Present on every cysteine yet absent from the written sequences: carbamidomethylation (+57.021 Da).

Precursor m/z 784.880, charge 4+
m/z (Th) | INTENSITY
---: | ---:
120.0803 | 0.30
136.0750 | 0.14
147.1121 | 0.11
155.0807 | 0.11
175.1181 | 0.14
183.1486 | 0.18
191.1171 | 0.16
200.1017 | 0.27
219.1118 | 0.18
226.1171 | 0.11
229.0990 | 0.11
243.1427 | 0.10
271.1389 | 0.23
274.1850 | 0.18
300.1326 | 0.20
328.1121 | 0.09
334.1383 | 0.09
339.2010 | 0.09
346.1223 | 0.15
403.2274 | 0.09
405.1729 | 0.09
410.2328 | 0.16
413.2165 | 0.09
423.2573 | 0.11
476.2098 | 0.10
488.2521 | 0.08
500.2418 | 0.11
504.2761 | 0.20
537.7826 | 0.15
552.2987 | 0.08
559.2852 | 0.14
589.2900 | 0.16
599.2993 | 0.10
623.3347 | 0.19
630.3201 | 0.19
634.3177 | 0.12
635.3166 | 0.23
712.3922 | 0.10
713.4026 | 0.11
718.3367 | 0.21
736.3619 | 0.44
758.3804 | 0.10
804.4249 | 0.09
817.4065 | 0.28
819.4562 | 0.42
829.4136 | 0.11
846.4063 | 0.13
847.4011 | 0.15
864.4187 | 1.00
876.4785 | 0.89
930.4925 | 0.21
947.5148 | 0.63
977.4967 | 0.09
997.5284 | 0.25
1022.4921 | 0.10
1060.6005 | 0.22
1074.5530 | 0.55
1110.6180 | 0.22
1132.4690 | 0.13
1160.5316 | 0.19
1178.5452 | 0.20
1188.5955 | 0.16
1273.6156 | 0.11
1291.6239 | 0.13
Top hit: AFADALEVIPMALSENSGMNPIQTMTEVR at M+1, fair; else AFADALEVIPMALSEN[+0.9840]SGMNPIQTMTEVR, speculative
Taxon: Homo sapiens
Peak labels for the first candidate:
y7+: 864.4187
y9+: 1074.5530
y6+: 736.3619
immonium F: 120.0803
b8+: 817.4065
y5+: 635.3166
b9+: 930.4925
b7+: 718.3367
y4+: 504.2761
b2+: 219.1118
y2+: 274.1850
y10+: 1188.5955
b6+: 589.2900
a2+: 191.1171
y9++: 537.7826
y7-NH3+: 847.4011
y1+: 175.1181
y7-H2O+: 846.4063
int. PM: 229.0990
b5+: 476.2098
int. FAD: 334.1383
int. PIQ: 339.2010
int. IPMA: 413.2165
y8+: 977.4967
y3+: 403.2274
b4+: 405.1729

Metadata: organism=Homo sapiens. Experimental condition: run type: fraction series; strain: HEK293; material: cells; dose: 1 mg peptide; fraction: 01. The enzyme used for digestion was trypsin. Peptides were fragmented with HCD.